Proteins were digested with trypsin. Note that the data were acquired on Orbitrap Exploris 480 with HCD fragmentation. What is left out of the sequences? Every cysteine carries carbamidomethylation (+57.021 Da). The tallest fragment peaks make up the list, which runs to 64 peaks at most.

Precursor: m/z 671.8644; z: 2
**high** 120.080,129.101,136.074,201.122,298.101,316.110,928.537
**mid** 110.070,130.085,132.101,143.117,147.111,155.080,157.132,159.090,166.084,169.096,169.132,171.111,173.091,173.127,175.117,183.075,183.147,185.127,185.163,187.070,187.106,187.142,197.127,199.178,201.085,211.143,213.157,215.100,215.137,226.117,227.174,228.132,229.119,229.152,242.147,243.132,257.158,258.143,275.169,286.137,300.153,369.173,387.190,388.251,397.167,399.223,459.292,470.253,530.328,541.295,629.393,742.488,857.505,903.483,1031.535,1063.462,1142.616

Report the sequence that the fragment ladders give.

Precursor at m/z 671.8644 and 2+, hence neutral mass 1341.714 Da.

y fragments, read from the C-terminus, starting with one water and one proton (19.018):
y1 147.111: +128.093 = K
y2 275.169: +128.058 = Q
y3 388.251: +113.082 = L/I
y4 459.292: +71.041 = A
y5 530.328: +71.036 = A
y6 629.393: +99.065 = V
y7 742.488: +113.095 = L/I
y8 857.505: +115.017 = D
y9 928.537: +71.032 = A
y11 1142.616: +214.079 = tentatively D + V, order unknown
Interval from the last y ion to the full peptide (MH+): 200.11 = tentatively L/I + S, or T + V, order unknown

b series read N-terminus first; origin at a proton (1.007):
b2 201.085: +200.078 = tentatively A + E, order unknown
b3 316.110: +115.025 = D

b 316.110 plus y 928.537 differs from the neutral mass plus two protons by 99.08 = V

Partial sequence: {200.078}DVADLVAALQK. Read L as L or I.

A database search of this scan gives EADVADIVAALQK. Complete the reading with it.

- EA: calculated 200.080, observed 200.078
Total: 1341.714 Da calculated, 1341.714 Da from the precursor.

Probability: 99%
Fragment matches: {"y9": 928.537, "b3-H2O": 298.101, "b3": 316.110, "y1-H2O": 129.101, "a2": 173.091, "y8": 857.505, "y6": 629.393, "y5": 530.328, "b2-H2O": 183.075, "y1": 147.111, "b2": 201.085, "y3": 388.251, "y4": 459.292, "b4-H2O": 397.167, "internal-VAA": 242.147, "y7": 742.488, "y2-NH3": 258.143, "y2": 275.169, "internal-VADI": 399.223, "y1-NH3": 130.085, "internal-ADV": 286.137, "y11": 1142.616, "internal-ADI": 300.153, "y2-H2O": 257.158}